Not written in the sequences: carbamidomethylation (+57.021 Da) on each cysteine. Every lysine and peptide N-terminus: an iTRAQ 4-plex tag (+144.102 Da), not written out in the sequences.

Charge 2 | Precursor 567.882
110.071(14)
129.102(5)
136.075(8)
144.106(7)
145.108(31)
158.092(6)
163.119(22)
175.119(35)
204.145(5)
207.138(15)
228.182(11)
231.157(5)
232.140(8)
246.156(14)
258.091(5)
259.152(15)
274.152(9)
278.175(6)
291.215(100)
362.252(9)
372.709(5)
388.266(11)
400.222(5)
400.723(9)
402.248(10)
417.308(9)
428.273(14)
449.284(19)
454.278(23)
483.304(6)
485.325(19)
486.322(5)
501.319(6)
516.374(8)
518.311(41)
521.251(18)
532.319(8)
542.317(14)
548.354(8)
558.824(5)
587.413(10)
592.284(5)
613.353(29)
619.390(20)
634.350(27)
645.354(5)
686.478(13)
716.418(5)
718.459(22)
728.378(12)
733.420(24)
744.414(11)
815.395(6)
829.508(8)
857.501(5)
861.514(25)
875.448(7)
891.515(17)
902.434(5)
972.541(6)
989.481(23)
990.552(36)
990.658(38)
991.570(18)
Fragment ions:
145.108  whole tag
291.215  y1
362.252  y2
417.308  b1
449.284  y3
516.374  b2
548.354  y4
587.413  b3
619.390  y5
686.478  b4
718.459  y6
Proposed sequence: KVAVSAK (confidence 0.99)
Modified residues: only the fixed ones | Backbone bonds with an ion: 6 of 6 | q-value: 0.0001 | Source protein: Cytosol aminopeptidase (Lap3, Q9CPY7) | Location: 170-176 | Taxon: Mus musculus | Observed mass: 1133.749 Da

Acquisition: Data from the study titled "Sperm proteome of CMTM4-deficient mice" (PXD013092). The biological source of the sample is Mus musculus. Conditions of this sample: material: sperm; itraq mix: Cmtm4 knockout and wild type. Digest: trypsin. Analysis was carried out on Q Exactive.